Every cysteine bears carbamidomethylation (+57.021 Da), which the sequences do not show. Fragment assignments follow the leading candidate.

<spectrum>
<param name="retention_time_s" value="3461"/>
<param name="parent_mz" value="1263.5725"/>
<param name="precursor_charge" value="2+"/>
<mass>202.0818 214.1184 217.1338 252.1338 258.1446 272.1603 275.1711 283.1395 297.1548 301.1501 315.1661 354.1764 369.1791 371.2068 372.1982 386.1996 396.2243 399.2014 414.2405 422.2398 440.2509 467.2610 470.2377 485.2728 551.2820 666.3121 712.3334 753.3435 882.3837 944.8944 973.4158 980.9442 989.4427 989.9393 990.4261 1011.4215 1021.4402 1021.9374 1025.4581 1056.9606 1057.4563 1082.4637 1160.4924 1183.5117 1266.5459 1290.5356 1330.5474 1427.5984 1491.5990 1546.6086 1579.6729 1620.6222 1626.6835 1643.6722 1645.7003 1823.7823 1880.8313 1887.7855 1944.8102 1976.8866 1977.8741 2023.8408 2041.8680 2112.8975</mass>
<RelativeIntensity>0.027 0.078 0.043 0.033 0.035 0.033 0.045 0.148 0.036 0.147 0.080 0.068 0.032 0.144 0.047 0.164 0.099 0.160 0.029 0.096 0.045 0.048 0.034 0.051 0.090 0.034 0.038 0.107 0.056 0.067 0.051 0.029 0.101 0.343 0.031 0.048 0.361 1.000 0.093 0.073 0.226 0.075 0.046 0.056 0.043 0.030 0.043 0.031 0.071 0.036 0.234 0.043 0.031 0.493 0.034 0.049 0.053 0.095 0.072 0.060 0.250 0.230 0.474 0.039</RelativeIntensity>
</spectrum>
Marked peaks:
- y(2) +QK, 275.17
- y(3) +F, 422.24
- y(4) +E, 551.28
- y(5) +D, 666.31
- y(6) +S, 753.34
- y(7) +E, 882.38
- y(8) +E, 1011.42
- y(9) +A, 1082.46
- y(10) +T, 1183.51
- y(11) +M[Oxidation], 1330.55
- y(13) +SE, 1546.61
- y(14) +P, 1643.67
- y(16) +PF, 1887.79
- y(17) +G, 1944.81
- y(18) +P, 2041.87
- y(18)^2+, 1021.44
- y(19) +A, 2112.90
- y(19)^2+, 1056.96
- b(2) +VN, 214.12
- b(3) +S, 301.15
- b(4) +I, 414.24
- b(5) +A, 485.27
- y(2)-17, 258.14
- y(11)-64, 1266.55
- y(14)-64, 1579.67
- y(18)-64, 1977.87
- y(18)-18, 2023.84
- y(18)-64^2+, 989.44
- b(3)-18, 283.14
- b(4)-18, 396.22
- b(5)-18, 467.26
- NS internal, 202.08
- PGP internal, 252.13
- SIA internal, 272.16
- NSI-18 internal, 297.15
- NSI internal, 315.17
- PGPF internal, 399.20
Candidates, best first: {"VNSIAPGPFPSEM[Oxidation]TAEESDEFQK": "99%"}
PTMs: oxidation on M13 | Elemental formula: C109H164N26O41S | Error: +1.4 ppm | Cleavages seen: 18 of 22 | Protein match: Uncharacterized protein (SMACR_06851, A0A8S8ZPC3) | Residues: 288-310 | Precursor neutral mass: 2525.130 Da

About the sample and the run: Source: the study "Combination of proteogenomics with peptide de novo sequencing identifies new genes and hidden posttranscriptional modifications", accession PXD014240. This sample is of Sordaria macrospora origin. Conditions of this sample: strain: R19027 (wild type); genotype: wild type; genome: PRJNA391581; material: mycelium; time: 7 days; medium: BMM liquid medium; method: trypsin digestion, pH 8. Proteolysis: trypsin.